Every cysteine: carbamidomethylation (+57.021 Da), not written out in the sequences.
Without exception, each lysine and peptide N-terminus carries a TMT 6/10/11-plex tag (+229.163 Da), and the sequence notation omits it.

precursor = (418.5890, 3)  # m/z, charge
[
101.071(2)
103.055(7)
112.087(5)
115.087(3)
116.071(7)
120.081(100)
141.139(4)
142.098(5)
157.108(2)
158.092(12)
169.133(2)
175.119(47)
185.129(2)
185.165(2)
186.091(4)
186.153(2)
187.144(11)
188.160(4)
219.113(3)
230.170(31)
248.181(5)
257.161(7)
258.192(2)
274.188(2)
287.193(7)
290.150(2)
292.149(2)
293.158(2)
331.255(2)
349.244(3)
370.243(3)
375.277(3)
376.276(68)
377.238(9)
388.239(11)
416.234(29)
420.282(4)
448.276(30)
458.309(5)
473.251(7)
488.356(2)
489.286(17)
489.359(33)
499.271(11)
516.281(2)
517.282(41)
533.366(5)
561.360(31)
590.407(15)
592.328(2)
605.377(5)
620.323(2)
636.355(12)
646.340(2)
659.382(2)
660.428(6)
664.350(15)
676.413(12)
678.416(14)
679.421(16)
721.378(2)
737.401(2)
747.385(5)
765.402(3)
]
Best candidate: GETFTLK
Certainty: very high
Mods: only the fixed ones | Chemical formula: C52[13C]8H98N10[15N]2O16 | Intensity explained: 56% | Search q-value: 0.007 | Observed mass: 1252.745 Da | Order taken from the database: none
Explained peaks:
[
101.071(2) [?]
103.055(7) [?]
112.087(5) [?]
115.087(3) [?]
116.071(7) [?]
120.081(100) [imm F]
141.139(4) [?]
142.098(5) [?]
157.108(2) [?]
158.092(12) [?]
169.133(2) [?]
175.119(47) [?]
185.129(2) [?]
185.165(2) [?]
186.091(4) [?]
186.153(2) [?]
187.144(11) [?]
188.160(4) [?]
219.113(3) [?]
230.170(31) [intact tag]
248.181(5) [?]
257.161(7) [?]
258.192(2) [?]
274.188(2) [?]
287.193(7) [b1]
290.150(2) [?]
292.149(2) [?]
293.158(2) [?]
331.255(2) [?]
349.244(3) [?]
370.243(3) [?]
375.277(3) [?]
376.276(68) [y1]
377.238(9) [?]
388.239(11) [a2]
416.234(29) [b2]
420.282(4) [?]
448.276(30) [?]
458.309(5) [?]
473.251(7) [?]
488.356(2) [?]
489.286(17) [a3]
489.359(33) [y2]
499.271(11) [b3-H2O]
516.281(2) [?]
517.282(41) [b3]
533.366(5) [?]
561.360(31) [?]
590.407(15) [y3]
592.328(2) [?]
605.377(5) [?]
620.323(2) [?]
636.355(12) [a4]
646.340(2) [b4-H2O]
659.382(2) [?]
660.428(6) [?]
664.350(15) [b4]
676.413(12) [?]
678.416(14) [?]
679.421(16) [?]
721.378(2) [?]
737.401(2) [a5]
747.385(5) [b5-H2O]
765.402(3) [b5]
]

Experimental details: The biological material was derived from Felis catus. Experimental condition: material: serum. enzyme=trypsin. For these measurements the instrument was Q Exactive.